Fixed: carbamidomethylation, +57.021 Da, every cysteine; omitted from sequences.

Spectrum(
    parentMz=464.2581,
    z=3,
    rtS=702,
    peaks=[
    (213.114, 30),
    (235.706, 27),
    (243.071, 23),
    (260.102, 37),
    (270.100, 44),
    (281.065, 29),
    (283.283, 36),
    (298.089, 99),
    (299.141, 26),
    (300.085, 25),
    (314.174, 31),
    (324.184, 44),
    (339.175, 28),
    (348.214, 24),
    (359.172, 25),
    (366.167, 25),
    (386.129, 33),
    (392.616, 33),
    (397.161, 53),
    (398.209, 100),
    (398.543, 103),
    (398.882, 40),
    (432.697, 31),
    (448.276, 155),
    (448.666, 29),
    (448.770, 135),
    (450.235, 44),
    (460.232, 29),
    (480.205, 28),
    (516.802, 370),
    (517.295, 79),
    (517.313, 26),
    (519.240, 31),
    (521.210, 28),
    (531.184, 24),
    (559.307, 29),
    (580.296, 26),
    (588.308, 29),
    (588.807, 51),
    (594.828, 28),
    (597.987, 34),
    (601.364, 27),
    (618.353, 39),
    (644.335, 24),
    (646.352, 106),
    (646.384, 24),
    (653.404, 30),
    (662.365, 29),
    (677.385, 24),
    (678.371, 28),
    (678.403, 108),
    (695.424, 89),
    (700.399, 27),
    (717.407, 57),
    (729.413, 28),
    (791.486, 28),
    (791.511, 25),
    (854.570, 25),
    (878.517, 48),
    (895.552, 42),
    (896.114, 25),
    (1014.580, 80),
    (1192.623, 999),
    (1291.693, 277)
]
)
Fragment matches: y10 (1192.623), y9++ (516.802), y11 (1291.693), y8++ (448.276), y6-NH3 (678.403), y11++ (646.352), y6 (695.424), y9-H2O (1014.580), internal VCH (397.161), y8-NH3 (878.517), internal VC (260.102), y10-NH3++ (588.308), y7-NH3 (791.486), b3 (359.172), y6++ (348.214)
Proposed peptides:
  VVCHSLPIRPGR, fairly high, 90%
Formula: C60H103N21O15S | Intensity explained: 56% | Backbone bonds with an ion: 5 of 11

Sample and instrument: Digestion of the proteins employed trypsin.